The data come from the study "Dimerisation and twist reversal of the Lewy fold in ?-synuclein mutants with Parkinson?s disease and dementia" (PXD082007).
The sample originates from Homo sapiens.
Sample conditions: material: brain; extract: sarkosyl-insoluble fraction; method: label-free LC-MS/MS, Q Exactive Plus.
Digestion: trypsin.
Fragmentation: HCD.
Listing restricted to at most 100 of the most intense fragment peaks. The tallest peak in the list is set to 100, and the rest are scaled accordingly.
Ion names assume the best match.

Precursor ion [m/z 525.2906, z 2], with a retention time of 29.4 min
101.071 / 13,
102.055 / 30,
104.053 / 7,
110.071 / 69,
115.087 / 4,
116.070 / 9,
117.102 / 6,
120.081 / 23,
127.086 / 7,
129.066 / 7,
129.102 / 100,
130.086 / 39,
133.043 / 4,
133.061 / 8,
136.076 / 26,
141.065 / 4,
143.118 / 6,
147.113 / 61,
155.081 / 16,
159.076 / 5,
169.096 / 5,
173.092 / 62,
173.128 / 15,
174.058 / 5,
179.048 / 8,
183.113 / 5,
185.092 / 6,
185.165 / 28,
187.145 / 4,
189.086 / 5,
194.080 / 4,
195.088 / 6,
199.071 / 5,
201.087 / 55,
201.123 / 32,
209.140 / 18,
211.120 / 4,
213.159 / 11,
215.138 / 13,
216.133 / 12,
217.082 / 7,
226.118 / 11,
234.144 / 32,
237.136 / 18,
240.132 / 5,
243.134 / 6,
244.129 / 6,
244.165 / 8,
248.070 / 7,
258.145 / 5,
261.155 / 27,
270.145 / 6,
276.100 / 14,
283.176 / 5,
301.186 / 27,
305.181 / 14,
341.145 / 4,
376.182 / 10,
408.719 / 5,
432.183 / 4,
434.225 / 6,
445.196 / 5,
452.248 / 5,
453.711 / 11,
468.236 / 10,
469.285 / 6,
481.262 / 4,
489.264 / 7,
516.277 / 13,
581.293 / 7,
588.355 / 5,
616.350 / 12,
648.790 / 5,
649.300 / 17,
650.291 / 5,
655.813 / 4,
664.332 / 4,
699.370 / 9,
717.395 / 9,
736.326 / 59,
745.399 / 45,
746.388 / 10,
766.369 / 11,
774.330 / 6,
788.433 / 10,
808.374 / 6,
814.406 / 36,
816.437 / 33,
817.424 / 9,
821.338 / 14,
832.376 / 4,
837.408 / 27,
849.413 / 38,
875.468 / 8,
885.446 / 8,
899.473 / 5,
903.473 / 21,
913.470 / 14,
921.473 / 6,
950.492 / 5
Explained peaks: y1 = 147.113, y2 = 234.144, y3 = 305.181, y4 = 434.225, y5 = 581.293, b4 = 469.285, b5 = 616.350, b6 = 745.399, b7 = 816.437, b7++ = 408.719, b8 = 903.473, y1-H2O = 129.102, y1-NH3 = 130.086, y2-H2O = 216.133, y8-NH3++ = 481.262, b2-NH3 = 211.120, b8-H2O = 885.446, a8 = 875.468, precursor-H2O++ = 516.277, immonium Q = 101.071, immonium E = 102.055, immonium F = 120.081
Candidate: ARQLFEASK - 99%
PTMs: none
Intensity explained: 33%
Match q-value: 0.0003
Protein match: Spectrin beta chain, non-erythrocytic 4 (SPTBN4, Q9H254)
Residues: 1403-1411
Measured neutral mass: 1048.567 Da
Apparently also in the isolation window: VLAGQEYAAK [z=2] - b2 = 213.159, y4 = 452.248, y7 = 766.369, y8 = 837.408, y9 = 950.492